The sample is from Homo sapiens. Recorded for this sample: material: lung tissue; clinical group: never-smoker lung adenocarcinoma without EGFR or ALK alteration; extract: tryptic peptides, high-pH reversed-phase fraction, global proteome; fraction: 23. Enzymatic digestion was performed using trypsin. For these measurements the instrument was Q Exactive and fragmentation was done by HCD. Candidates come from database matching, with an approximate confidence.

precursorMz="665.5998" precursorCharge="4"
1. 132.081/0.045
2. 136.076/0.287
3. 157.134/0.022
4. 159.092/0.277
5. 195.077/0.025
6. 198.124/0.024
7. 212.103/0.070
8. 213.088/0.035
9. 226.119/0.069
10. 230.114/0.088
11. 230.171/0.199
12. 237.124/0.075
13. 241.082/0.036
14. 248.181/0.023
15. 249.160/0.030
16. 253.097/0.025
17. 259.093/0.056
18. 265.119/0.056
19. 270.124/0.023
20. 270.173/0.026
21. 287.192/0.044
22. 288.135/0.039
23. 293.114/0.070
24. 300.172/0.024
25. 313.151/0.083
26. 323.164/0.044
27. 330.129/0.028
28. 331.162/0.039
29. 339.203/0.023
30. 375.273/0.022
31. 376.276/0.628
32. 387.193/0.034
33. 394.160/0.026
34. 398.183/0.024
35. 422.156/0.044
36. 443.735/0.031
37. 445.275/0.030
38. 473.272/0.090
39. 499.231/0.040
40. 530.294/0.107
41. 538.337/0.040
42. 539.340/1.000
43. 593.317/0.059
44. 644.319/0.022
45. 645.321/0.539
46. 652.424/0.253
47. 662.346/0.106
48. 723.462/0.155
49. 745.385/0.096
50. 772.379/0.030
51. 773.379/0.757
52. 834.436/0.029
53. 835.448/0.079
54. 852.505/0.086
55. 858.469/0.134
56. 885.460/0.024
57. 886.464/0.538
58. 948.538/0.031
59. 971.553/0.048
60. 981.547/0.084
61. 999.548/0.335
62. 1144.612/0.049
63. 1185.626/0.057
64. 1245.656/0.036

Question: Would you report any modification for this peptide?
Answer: Yes. Modification(s): a TMT 6/10/11-plex tag on the N-terminus and a TMT 6/10/11-plex tag on K18.

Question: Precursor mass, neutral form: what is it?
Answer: From (m/z − 1.00728) × 4 we get 2658.370 Da.

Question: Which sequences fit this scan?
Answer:
1) [TMT6plex]-GWGDQLIWTQTYEEALYK[TMT6plex] 99%

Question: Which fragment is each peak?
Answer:
136.076 imm. Y
159.092 imm. W
212.103 int. TQ-H2O
230.114 int. TQ
230.171 tag ion
237.124 int. TY-CO
241.082 int. EE-H2O
259.093 int. EE
265.119 int. TY
270.124 int. WT-H2O
270.173 y2^2
287.192 b1
288.135 int. WT
293.114 int. YE
300.172 int. IW
313.151 int. TQT-H2O
330.129 int. EEA
331.162 int. TQT
376.276 y1
394.160 int. TYE
422.156 int. YEE
445.275 a2
473.272 b2
530.294 b3
539.340 y2
645.321 b4
652.424 y3
723.462 y4
745.385 a5
773.379 b5
852.505 y5
858.469 a6
886.464 b6
971.553 a7
981.547 y6
999.548 b7
1144.612 y7
1185.626 b8
1245.656 y8

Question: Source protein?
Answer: Anterior gradient protein 2 homolog (AGR2, O95994), residues 47 to 64.

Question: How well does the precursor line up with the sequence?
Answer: The error is -1.3 ppm, given a calculated m/z of 665.6007.

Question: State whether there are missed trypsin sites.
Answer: None.

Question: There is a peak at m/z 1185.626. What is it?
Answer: The ion b8 accounts for m/z 1185.626: the first 8 residues (GWGDQLIW), charge 1+.